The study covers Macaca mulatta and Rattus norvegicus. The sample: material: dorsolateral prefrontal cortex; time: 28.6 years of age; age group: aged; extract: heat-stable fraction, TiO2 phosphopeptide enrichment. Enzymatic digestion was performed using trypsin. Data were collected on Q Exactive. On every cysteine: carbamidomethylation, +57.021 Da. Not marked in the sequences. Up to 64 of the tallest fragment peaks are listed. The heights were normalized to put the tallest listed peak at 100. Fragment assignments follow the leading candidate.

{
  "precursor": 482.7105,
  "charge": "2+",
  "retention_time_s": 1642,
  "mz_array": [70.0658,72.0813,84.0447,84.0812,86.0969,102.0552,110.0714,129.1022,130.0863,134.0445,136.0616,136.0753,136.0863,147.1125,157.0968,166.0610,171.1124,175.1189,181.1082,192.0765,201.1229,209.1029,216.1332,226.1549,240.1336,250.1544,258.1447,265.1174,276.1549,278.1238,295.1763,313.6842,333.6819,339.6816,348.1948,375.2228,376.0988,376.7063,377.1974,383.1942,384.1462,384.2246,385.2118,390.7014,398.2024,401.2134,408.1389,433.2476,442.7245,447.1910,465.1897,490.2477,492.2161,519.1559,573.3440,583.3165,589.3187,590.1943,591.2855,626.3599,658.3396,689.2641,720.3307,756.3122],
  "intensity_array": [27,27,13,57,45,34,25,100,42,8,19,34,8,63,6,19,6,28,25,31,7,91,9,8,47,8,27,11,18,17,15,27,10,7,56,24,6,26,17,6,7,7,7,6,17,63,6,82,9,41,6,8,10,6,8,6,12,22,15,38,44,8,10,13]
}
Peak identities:
72.0813,immonium V
84.0447,immonium E-H2O
84.0812,immonium K-NH3
102.0552,immonium E
110.0714,immonium H
129.1022,y1-H2O
130.0863,y1-NH3
147.1125,y1
181.1082,a2
209.1029,b2
258.1447,y2-H2O
276.1549,y2
278.1238,b3-H3PO4
375.2228,y3
376.0988,b3
398.2024,y7-H3PO4++
447.1910,y7++
490.2477,y4
492.2161,b5-H3PO4
519.1559,int. HS(ph)VD
589.3187,y5
590.1943,b5
591.2855,b6-H3PO4
658.3396,y6-H3PO4
689.2641,b6
720.3307,b7-H3PO4
756.3122,y6
Likeliest peptide: AHS(ph)VDVEK - firm, 99%
Molecular formula: C37H62N11O17P | Calculated mass: 963.4063 Da | Precursor mass error: +0.2 ppm | Explained intensity: 52% | Bond coverage: 7 of 7 | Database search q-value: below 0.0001 | Measured neutral mass: 963.406 Da